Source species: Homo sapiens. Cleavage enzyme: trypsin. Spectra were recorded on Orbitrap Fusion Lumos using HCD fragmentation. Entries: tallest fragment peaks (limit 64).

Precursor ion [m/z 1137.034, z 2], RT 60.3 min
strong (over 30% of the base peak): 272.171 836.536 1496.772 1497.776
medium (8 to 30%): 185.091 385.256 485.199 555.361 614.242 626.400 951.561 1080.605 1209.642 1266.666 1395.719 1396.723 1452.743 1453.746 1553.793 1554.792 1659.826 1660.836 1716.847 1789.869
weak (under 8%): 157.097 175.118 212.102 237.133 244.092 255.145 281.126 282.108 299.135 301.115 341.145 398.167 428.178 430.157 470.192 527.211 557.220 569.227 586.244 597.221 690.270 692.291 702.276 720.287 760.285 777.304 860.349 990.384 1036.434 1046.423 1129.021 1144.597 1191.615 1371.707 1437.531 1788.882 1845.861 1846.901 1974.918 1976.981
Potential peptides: {"SPNE(+57.02)EYTWEEDPLAGIIPR": "highly likely"}
Bond coverage: 15 of 18 | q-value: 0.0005 | Neutral mass: 2272.053 Da
Fragment assignments: 836.536 y8, 1497.776 y13+i, 272.171 y2, 1496.772 y13, 1660.836 y14+i, 1080.605 y10, 1396.723 y12+i, 1395.719 y12, 1209.642 y11, 951.561 y9, 1659.826 y14, 555.361 y5, 614.242 b5, 385.256 y3, 485.199 b4, 626.400 y6, 185.091 b2, 1788.882 y15, 212.102 int. PN, 398.167 int. PNE(+57.02), 777.304 b6, 860.349 b7-H2O, 527.211 int. PNE(+57.02)E, 157.097 a2, 175.118 y1, 299.135 b3, 430.157 int. NE(+57.02)E, 586.244 a5, 301.115 int. NE(+57.02), 690.270 int. PNE(+57.02)EY, 1437.531 b11, 282.108 b3-NH3, 1046.423 b8-H2O, 281.126 b3-H2O, 760.285 b6-NH3, 597.221 b5-NH3, 255.145 y2-NH3